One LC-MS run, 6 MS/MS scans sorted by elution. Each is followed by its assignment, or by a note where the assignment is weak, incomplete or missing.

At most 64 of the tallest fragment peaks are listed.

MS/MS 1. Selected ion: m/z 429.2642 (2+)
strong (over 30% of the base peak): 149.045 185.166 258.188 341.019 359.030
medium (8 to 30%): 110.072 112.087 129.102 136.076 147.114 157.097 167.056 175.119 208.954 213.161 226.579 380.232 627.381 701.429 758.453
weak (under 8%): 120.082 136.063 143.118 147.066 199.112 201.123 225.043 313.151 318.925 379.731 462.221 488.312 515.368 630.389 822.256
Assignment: VGADIVKR
Assignment confidence: good, 90%
Monoisotopic mass: 856.5131 Da
Explained intensity: 25%
From protein: Chaperonin 60 subunit beta 1, chloroplastic (CPN60B1, P21240)
Assignments: y4(2+) at 258.188 | a2 at 129.102 | y1 at 175.119 | y7 at 758.453 | b2 at 157.097 | y6 at 701.429 | immonium R-NH3 at 112.087 | y7(2+) at 379.731 | y4 at 515.368 | y5 at 630.389

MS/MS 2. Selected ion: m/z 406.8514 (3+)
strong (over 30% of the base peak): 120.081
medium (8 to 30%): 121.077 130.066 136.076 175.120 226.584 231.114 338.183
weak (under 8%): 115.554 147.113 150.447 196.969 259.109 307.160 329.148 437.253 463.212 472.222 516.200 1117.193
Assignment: not identified

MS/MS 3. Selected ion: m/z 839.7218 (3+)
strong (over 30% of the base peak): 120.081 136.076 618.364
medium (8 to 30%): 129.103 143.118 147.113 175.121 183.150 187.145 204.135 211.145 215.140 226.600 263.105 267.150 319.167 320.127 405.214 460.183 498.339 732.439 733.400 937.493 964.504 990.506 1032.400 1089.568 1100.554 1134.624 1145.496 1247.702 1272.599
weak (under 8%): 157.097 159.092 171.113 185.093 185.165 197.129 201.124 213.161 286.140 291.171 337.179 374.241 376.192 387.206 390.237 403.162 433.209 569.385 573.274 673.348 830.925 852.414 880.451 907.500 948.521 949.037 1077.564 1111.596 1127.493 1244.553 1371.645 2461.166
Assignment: DAYMNYSRPLSTTSGGVNNWQR
Assignment confidence: tentative, 60%
Close rivals: KAYMKQSAEGYDEFESYLDSR - speculative, 10%
Another sequence also explains some of the peaks.
Assignments (first sequence): immonium Y at 136.076 | y1 at 175.121 | immonium W at 159.092 | y16(2+) at 880.451
Likely interfering peptide: FDGILGLGFQEISVGK, charge 2, m/z 840.45; its peaks: y1 at 147.113 | y2 at 204.135 | b2 at 263.105 | b3 at 320.127 | y4 at 390.237 | b4 at 433.209 | y9 at 964.504 | y12 at 1247.702

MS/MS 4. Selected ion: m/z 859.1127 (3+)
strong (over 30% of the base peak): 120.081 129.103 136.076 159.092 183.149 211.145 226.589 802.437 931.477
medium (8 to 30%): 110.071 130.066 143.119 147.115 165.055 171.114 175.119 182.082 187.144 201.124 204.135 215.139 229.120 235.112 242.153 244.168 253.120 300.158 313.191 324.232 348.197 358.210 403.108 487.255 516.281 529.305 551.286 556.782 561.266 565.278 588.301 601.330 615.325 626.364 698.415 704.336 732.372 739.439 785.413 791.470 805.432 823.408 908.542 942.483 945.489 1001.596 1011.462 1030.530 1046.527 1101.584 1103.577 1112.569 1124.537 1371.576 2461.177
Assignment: no reliable match

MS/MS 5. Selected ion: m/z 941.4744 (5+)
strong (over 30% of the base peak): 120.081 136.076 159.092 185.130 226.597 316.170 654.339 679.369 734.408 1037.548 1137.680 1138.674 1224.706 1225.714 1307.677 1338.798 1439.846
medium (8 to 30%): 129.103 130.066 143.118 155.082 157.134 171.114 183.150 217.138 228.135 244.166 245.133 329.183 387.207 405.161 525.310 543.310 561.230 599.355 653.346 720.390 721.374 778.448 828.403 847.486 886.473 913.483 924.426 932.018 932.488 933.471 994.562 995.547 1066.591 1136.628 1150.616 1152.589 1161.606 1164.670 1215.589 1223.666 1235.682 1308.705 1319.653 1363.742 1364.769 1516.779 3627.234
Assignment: none found

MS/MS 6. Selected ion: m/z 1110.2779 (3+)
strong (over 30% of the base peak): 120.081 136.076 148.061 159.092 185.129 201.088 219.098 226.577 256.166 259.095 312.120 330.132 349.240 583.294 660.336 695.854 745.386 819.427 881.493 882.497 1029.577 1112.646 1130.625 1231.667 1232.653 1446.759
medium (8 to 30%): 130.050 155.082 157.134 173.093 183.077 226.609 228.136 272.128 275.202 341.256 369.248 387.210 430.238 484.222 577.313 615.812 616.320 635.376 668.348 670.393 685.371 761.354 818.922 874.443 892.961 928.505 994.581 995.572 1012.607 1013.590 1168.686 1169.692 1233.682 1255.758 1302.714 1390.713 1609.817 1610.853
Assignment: IAAIMNALTLVGVAVGFVLLRIETSVEEAEAE
Assignment confidence: tentative, 60%
Assignments: immonium F at 120.081 | y2 at 219.098 | y2-H2O at 201.088 | y1 at 148.061 | b3 at 256.166 | y3-H2O at 330.132 | b9-H2O at 881.493 | b2 at 185.129 | b7 at 685.371 | internal GVA at 228.136 | y1-H2O at 130.050 | a4 at 341.256 | b7-NH3 at 668.348 | b12 isotope at 1169.692 | a2 at 157.134 | b10-H2O at 994.581 | b12 at 1168.686 | b4 at 369.248

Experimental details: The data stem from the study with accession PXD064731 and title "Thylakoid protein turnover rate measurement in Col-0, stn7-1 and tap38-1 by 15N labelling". The sample originates from Arabidopsis thaliana. Sample details: strain: Col-0; genotype: wild type; treatment: 15N metabolic labelling. Protein cleavage by trypsin. Peptides were fragmented with HCD and the spectra were recorded on Orbitrap Exploris 240.